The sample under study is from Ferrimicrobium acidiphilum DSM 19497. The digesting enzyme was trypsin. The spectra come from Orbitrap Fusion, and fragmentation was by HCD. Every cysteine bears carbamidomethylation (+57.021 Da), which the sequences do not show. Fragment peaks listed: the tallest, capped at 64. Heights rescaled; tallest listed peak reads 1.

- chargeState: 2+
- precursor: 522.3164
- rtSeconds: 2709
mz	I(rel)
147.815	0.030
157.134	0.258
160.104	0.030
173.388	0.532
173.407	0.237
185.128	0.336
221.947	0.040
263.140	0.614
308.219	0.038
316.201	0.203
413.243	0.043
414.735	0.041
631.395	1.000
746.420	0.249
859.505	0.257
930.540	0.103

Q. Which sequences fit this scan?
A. LALDPFVLR - near certain

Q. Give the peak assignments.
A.
a_2	157.134
b_2	185.128
y_5^2	316.201
b_4	413.243
y_5	631.395
y_6	746.420
y_7	859.505
y_8	930.540

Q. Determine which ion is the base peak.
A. What appears at m/z 631.395 is y_5, namely the last 5 residues (PFVLR), charge 1+.

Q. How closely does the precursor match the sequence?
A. From the calculated m/z, 522.3160, an error of +0.7 ppm follows.

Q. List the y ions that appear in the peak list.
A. y5, y6, y7 and y8.